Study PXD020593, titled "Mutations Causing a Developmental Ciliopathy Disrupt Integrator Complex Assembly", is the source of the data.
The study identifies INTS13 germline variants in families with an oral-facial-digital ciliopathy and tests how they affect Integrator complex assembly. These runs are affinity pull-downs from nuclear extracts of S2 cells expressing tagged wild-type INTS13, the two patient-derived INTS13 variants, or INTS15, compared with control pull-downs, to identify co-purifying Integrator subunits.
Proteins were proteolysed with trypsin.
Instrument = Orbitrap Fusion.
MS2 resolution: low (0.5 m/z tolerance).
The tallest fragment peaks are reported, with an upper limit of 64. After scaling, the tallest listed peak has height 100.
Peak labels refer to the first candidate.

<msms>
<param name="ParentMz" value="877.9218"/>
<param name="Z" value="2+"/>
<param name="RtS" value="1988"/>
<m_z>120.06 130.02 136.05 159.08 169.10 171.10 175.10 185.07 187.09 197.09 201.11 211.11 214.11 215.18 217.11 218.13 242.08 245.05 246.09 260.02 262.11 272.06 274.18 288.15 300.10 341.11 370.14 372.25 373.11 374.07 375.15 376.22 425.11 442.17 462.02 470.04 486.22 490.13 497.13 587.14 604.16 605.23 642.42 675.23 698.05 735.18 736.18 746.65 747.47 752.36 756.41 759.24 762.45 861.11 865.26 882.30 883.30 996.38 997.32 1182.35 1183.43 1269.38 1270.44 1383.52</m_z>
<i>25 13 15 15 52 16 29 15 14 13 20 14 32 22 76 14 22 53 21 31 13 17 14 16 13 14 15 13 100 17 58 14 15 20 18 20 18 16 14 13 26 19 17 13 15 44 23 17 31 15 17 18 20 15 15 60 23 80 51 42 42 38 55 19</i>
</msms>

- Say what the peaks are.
  175.10 y1 +R, 288.15 y2 +L, 375.15 y3 +S, 490.13 y4 +D, 604.16 y5 +N, 735.18 y6 +M, 882.30 y7 +F, 996.38 y8 +N, 1182.35 y9 +W, 1269.38 y10 +S, 245.05 b2 +LM, 373.11 b3 +Q, 486.22 b4 +L, 759.24 b6 +SW, 587.14 y5-NH3, 865.26 y7-NH3, 217.11 a2, 120.06 F immonium, 159.08 W immonium, 374.07 b3 13C, 376.22 y3 13C, 736.18 y6 13C, 883.30 y7 13C, 997.32 y8 13C

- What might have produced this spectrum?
  1) LMQLSWNFMNDSLR - 0.99

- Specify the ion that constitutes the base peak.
  Peak m/z 373.11 -> b3: the first 3 residues (LMQ), charge 1+.

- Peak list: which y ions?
  y1, y2, y3, y4, y5, y6, y7, y8, y9 and y10.

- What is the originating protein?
  LD24704p (Dmel\CG16903, Q9W526, Drosophila melanogaster), residues 252 to 265; it is shared, with other genes numbering 1.